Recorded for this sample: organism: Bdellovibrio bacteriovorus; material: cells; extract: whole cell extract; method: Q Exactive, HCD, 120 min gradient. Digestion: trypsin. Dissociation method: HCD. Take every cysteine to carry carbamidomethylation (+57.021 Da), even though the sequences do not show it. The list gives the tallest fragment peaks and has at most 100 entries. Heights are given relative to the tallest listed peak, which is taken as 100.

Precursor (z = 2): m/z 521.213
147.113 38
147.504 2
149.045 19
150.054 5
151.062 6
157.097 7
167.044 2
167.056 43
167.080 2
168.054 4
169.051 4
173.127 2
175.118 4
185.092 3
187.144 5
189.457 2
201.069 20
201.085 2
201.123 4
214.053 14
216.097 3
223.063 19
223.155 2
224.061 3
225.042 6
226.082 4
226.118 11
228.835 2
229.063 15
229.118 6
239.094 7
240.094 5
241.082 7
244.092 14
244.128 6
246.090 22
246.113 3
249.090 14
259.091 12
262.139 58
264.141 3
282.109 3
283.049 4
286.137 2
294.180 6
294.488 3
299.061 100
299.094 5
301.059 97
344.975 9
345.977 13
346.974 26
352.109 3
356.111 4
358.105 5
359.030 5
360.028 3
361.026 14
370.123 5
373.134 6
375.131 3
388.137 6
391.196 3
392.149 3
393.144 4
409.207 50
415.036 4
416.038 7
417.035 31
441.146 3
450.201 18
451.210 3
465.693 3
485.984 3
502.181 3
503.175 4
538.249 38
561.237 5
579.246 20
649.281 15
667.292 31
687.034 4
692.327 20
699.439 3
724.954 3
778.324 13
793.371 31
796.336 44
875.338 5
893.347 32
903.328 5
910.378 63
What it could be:
* MNEEEFDK: 99%
Modified residues: none
Chemical formula: C43H64N10O18S
Matched intensity: 38%
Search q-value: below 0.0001
Protein: Uncharacterized protein (B9G79_14740, A0A1Z3NBD3)
Precursor neutral mass: 1040.411 Da
What each peak is: 147.113 (y1); 262.139 (y2); 409.207 (y3); 538.249 (y4); 667.292 (y5); 796.336 (y6); 910.378 (y7); 246.090 (b2); 375.131 (b3); 244.128 (y2-H2O); 391.196 (y3-H2O); 649.281 (y5-H2O); 778.324 (y6-H2O); 893.347 (y7-NH3); 229.063 (b2-NH3); 358.105 (b3-NH3); 370.123 (EEE-H2O internal); 373.134 (NEE internal); 388.137 (EEE internal)